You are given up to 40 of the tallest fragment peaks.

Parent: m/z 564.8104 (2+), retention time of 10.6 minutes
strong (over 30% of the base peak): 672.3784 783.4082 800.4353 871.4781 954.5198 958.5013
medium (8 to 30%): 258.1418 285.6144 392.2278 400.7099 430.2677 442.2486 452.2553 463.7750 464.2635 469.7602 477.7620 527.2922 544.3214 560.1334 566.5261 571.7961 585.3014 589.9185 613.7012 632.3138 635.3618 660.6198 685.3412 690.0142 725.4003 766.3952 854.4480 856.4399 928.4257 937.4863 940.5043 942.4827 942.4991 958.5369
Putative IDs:
1) GISAQQNRVVG, probability 99%
Chemical formula: C46H81N17O16
Explained intensity: 58%
Stretches of unproven order: G1-I2, N7-V9
Annotated peaks:
258.14 b(3)+
477.76 b(9)++
527.29 b(10)++
544.32 y(5)+
585.30 b(6)+
672.38 y(6)+
783.41 y(7)-NH3+
800.44 y(7)+
854.45 y(8)-NH3+
871.48 y(8)+
937.49 b(9)-NH3+
940.50 y(9)-H2O+
954.52 b(9)+
958.50 y(9)+

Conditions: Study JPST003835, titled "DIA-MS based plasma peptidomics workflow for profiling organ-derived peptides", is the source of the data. The sample was taken from Mus musculus. Sample conditions: material: liver; extract: endogenous peptide extract. The experiment did not involve protease digestion of the sample. MS/MS acquired on timsTOF HT.